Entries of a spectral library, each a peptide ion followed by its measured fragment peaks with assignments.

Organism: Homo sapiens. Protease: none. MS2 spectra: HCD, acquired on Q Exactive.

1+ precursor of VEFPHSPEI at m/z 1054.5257
73.0655|133; 75.0448|73; 84.0814|110; 86.0970|145 [Imm-L/I]; 104.0711|66
110.0716|106 [Imm-H]; 117.1710|52; 120.0808|126 [Imm-F]; 122.0814|68; 129.1025|170
131.0710|109; 136.0757|103; 147.1018|501; 149.0808|103; 166.0534|58
201.1233|82 [a(2)]; 203.1277|69; 207.1238|87 [internal PH-28]; 221.1387|68; 225.0974|91 [internal HS]
229.1187|129 [b(2)]; 235.1191|364 [internal PH]; 242.1504|54; 243.1350|68 [y(2)-18]; 283.1415|93
284.1611|97; 303.2290|87; 322.1508|256 [internal PHS]; 359.1358|52; 376.1888|85 [b(3)]
382.1918|61; 433.2129|84; 445.2306|126 [y(4)]; 458.2633|141; 469.2181|99 [internal FPHS]
472.2261|76; 545.2576|87; 564.2816|70 [y(5)-18]; 582.2949|230 [y(5)]; 606.2972|71
610.2993|262 [b(5)]; 621.2574|56; 633.3352|131; 652.3095|77; 661.3309|169 [y(6)-18]
669.3351|207 [a(6)]; 670.3567|63; 679.3348|732 [y(6)]; 690.3461|122; 691.3411|114
697.3292|999 [b(6)]; 826.4062|251 [y(7)]; 827.3937|93; 836.4020|61; 889.4323|78
892.4850|74; 923.4233|106 [b(8)]; 1021.5330|338; 1025.5813|62; 1036.5143|303 [p-18]
1039.5211|52; 1043.5597|90; 1058.4963|205; 1066.5214|58
Est. probability: 99%

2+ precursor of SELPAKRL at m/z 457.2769
64.9289|21; 64.9328|41; 70.0659|45 [Imm-P]; 86.0970|378 [Imm-L/I]; 89.0601|28
97.0691|15; 102.0555|15 [Imm-E]; 129.1025|27; 132.1022|24 [y(1)]; 133.0859|19
154.0499|16; 171.0763|23; 173.0921|21; 189.0870|153 [a(2)]; 201.0869|31
215.1394|22 [internal EL-28]; 217.0661|13; 217.0820|748 [b(2)]; 243.1349|13 [internal EL]; 283.1736|23
292.6975|370 [y(5)(2+)]; 330.1655|76 [b(3)]; 349.2396|283 [y(6)(2+)]; 357.7490|14; 400.7340|78
404.7560|13 [y(7)-18(2+)]; 413.7615|13 [y(7)(2+)]; 416.2971|17 [y(3)]; 453.2951|13 [internal PAKR]; 471.3054|44
486.7626|13; 487.3350|64 [y(4)]; 567.3645|20 [y(5)-17]; 584.3881|999 [y(5)]; 697.4730|130 [y(6)]
Est. probability: 99%

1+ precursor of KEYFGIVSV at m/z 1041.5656
72.0815|159 [Imm-V]; 73.0655|394; 75.0448|258; 84.0814|497 [Imm-K-17]; 86.0970|408 [Imm-L/I]
87.0449|76; 97.0720|116; 110.0717|74; 113.0599|145; 115.7316|79
120.0811|216 [Imm-F]; 122.0814|108; 129.0547|105; 129.0913|92; 129.1025|333
131.0704|327; 136.0756|115 [Imm-Y]; 147.1016|989; 149.0809|281; 185.1176|95
201.1234|70; 203.1276|171; 217.0813|118; 221.1391|88; 240.1348|78
243.1339|86; 258.1455|115 [b(2)]; 260.1977|85; 314.1722|71; 343.1982|106
357.1765|80; 357.2157|98 [internal GIVS]; 364.1520|79; 368.1611|83 [internal YFG]; 397.2471|140
403.2206|204; 417.2519|101 [internal FGIV]; 421.2108|122 [b(3)]; 453.2499|128; 467.2326|79
481.2483|165 [internal YFGI]; 518.1830|111; 528.3410|90; 550.2775|92; 568.2766|202 [b(4)]
569.2559|129; 580.3185|159; 589.2266|144; 606.3328|81; 608.3088|96
610.2957|74; 625.3001|124 [b(5)]; 710.3876|280 [a(6)]; 720.3695|93 [b(6)-18]; 738.3808|899 [b(6)]
809.4565|240 [a(7)]; 819.4377|74 [b(7)-18]; 837.4495|999 [b(7)]; 910.4393|69; 924.4827|318 [b(8)]
942.4934|92; 977.5602|83; 1023.5476|179 [p-18]; 1037.5585|461
Est. probability: 99%

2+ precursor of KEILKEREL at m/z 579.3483
84.0450|80 [Imm-E-18]; 84.0814|729 [Imm-K-17]; 86.0970|537 [Imm-L/I]; 101.0712|72; 101.1079|124 [a(1)]
102.0552|94 [Imm-E]; 103.0394|64; 104.0711|291; 110.0717|204; 116.0705|91
122.0814|213; 129.1024|999; 132.1018|110 [y(1)]; 136.0760|130; 146.0809|62
159.0763|101; 159.0912|82; 166.0530|159; 173.0923|150; 187.0716|123
197.1646|75; 201.0878|101; 215.1393|135; 217.0815|73; 240.1343|351 [b(2)-18]
241.1175|71 [b(2)-17]; 243.1339|117 [y(2)-18]; 258.1446|156 [b(2)]; 267.1026|90; 279.1378|66
284.1313|80; 353.2171|63 [b(3)-18]; 371.2295|163 [b(3)]; 417.2477|84 [y(3)]; 440.7167|85
450.7807|103 [y(7)(2+)]; 484.3170|133 [b(4)]; 487.2578|148; 506.2959|76 [y(8)-18(2+)]; 513.7971|82 [b(8)(2+)]
514.7443|85; 515.3036|218 [y(8)(2+)]; 521.2729|59; 521.7684|93; 522.8082|248
530.2827|232; 530.7753|72; 536.2940|78; 546.2907|226 [y(4)]; 546.7838|130
547.7802|212; 548.2665|119; 552.3320|91; 562.3062|82; 569.8160|147
570.2916|179; 570.8432|379 [p-17(2+)]; 674.3837|399 [y(5)]; 743.3669|106; 787.4662|471 [y(6)]
857.3707|60; 880.4287|80; 900.5546|608 [y(7)]; 1029.5991|359 [y(8)]
Est. probability: 99%

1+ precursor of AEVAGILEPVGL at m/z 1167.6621
86.0970|136 [Imm-L/I]; 101.0606|38; 113.0599|149; 120.0809|43; 122.0813|49
129.0549|67; 129.0912|87; 131.0704|410; 147.1016|999; 149.0809|279
169.1332|47; 183.1493|43; 185.1173|112; 187.0957|47; 197.1286|113
201.0882|34 [b(2)]; 203.1277|213; 205.1069|80; 211.1448|34; 221.1386|79
223.1179|86; 242.1492|46 [internal AGI]; 243.1346|55; 245.1855|44; 288.1930|36 [y(3)]
295.1747|33; 300.1555|77 [b(3)]; 314.1713|41; 341.2196|37 [internal VAGI]; 355.2337|44 [internal AGIL]
371.1928|79 [b(4)]; 385.2444|572 [y(4)]; 413.2392|49 [internal GILE]; 428.2134|124 [b(5)]; 439.2528|54 [internal LEPV]
442.2247|57; 452.2526|48; 470.2604|53; 484.2774|107; 496.2782|116
513.3040|139 [a(6)]; 514.2887|140 [y(5)]; 523.2894|53 [b(6)-18]; 541.2986|349 [b(6)]; 555.3109|93
571.2726|38; 583.3458|67; 609.3608|94 [y(6)-18]; 626.3871|79 [a(7)]; 627.3746|54 [y(6)]
652.3308|37; 654.3822|223 [b(7)]; 670.3395|176; 684.3550|151; 712.3879|48
738.4062|45; 755.4281|101 [a(8)]; 765.4107|68 [b(8)-18]; 783.4246|304 [b(8)]; 797.4749|35 [y(8)]
874.4786|74; 979.5383|35 [b(10)]; 1072.5693|39; 1084.6202|36
Est. probability: 99%

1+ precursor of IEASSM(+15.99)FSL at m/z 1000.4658
70.0659|117; 72.0815|123; 73.0655|377; 75.0447|198; 84.0814|177
86.0970|444 [Imm-L/I]; 101.0715|75; 104.0712|105; 110.0716|78; 111.1678|149
111.1767|190; 113.0599|132; 120.0810|117 [Imm-F]; 122.0815|134; 129.0548|101
129.0916|102; 129.1026|244; 131.0704|329; 132.1022|107 [y(1)]; 136.0758|106
147.1016|999; 149.0808|223; 185.1169|76; 203.1277|151; 205.1077|81
221.1383|93; 235.0753|145; 243.1340|198 [b(2)]; 258.1443|71; 295.1115|147
314.1712|93 [b(3)]; 322.1070|90; 382.1428|143; 393.1451|70; 451.1639|79
461.2453|155; 469.1748|156; 471.2435|82; 486.1612|74; 513.2355|132 [y(4)]
522.1906|71; 530.3307|267; 540.2066|74; 571.2723|80 [b(6)-64]; 600.2685|94 [y(5)]
608.3303|196; 608.8289|125; 617.2557|100 [b(6)-18]; 635.2695|111 [b(6)]; 669.2491|76
740.4366|89; 754.3400|90 [a(7)]; 758.3293|91 [y(7)]; 764.3250|79 [b(7)-18]; 772.4586|255
782.3368|86 [b(7)]; 869.4821|72; 887.4901|147; 930.5304|70; 936.4615|121 [p-64]
956.5816|78; 983.5434|75; 991.5413|98; 1027.5164|128
Est. probability: 99%